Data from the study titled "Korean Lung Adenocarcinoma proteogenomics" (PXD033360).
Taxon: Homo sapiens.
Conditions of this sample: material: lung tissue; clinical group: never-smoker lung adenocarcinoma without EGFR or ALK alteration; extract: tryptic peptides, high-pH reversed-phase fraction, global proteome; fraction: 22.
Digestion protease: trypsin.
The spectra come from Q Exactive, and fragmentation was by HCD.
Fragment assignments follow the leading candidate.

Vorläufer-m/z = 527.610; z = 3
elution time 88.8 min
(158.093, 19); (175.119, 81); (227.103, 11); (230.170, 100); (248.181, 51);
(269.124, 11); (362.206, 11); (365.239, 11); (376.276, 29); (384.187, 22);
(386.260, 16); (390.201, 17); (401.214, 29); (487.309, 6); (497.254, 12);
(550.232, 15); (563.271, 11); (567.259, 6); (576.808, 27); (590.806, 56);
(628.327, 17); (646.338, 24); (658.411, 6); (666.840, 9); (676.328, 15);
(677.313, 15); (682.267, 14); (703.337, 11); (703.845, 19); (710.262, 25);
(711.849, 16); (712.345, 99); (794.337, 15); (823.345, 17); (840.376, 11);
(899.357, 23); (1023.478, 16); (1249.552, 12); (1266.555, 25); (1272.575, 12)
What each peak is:
ion	m/z
y1 +R	175.119
y3 +PE	401.214
b1 +(tmt)-C(cam)	390.201
b2 +C(cam)	550.232
b3 +C(cam)	710.262
b4 +I	823.345
b5++ +K(tmt)	590.806
y1-NH3	158.093
y3-NH3	384.187
a1	362.206
a3	682.267
tag ion	230.170
Candidate: (tmt)-C(cam)C(cam)C(cam)IK(tmt)PER
Assignment confidence: 99%
Intensity explained: 43%
Cleavages seen: 6 of 7
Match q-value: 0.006
From protein: Palmitoyltransferase ZDHHC7 (ZDHHC7, Q9NXF8)
Organism: Homo sapiens
Stretches of unproven order: P6-E7